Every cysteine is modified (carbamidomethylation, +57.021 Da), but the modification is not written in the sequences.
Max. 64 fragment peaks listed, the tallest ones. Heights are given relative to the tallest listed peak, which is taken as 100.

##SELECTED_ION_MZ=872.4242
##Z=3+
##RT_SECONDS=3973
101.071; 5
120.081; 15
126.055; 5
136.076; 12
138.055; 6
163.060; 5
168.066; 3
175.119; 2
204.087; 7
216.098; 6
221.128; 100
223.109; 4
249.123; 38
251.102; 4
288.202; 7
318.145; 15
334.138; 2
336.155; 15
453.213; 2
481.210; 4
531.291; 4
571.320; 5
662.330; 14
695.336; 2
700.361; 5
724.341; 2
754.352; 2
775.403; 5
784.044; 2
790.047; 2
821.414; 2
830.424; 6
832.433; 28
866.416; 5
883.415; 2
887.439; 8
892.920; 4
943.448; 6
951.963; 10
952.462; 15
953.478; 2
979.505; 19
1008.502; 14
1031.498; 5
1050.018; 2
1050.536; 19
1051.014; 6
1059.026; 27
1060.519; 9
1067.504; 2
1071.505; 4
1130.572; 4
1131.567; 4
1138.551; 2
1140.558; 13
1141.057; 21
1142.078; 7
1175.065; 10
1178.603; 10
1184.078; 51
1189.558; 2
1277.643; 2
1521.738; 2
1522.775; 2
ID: TFSYTLEDHTKQ(deam)AFGIMNELRL [strong]
Modifications: deamidation on Q12 | Theoretical neutral mass: 2614.2737 Da | Matched intensity: 65% | From protein: Kelch-like ECH-associated protein 1 (KEAP1, Q14145) | Residues: 51-72 | Neutral mass: 2614.251 Da | Order taken from the database: T1-F2, D8-I16, M17-L20, R21-L22
Identified fragments:
* 221.128 = a2
* 1184.078 = y20^2+
* 249.123 = b2
* 1059.026 = y18^2+
* 1141.057 = y19^2+ isotope
* 336.155 = b3
* 318.145 = b3-H2O
* 120.081 = F immonium
* 952.462 = y16^2+ isotope
* 1008.502 = y17^2+
* 1140.558 = y19^2+
* 136.076 = Y immonium
* 1175.065 = y20-H2O^2+
* 951.963 = y16^2+
* 887.439 = y15^2+
* 288.202 = y2
* 943.448 = y16-NH3^2+
* 775.403 = y6
* 866.416 = precursor-H2O^3+
* 1131.567 = y19-H2O^2+
* 251.102 = internal SY
* 481.210 = b4-H2O
* 821.414 = y14-NH3^2+
* 1050.018 = y18-H2O^2+
* 695.336 = b6-H2O

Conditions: Source organism: Homo sapiens. Sample conditions: strain: Jurkat; extract: K-GG peptide immunoprecipitation; method: SILAC triple labelling (light/medium/heavy), basic reversed-phase fractionation; fraction: basic reversed-phase fraction 2. The fragments were produced by HCD.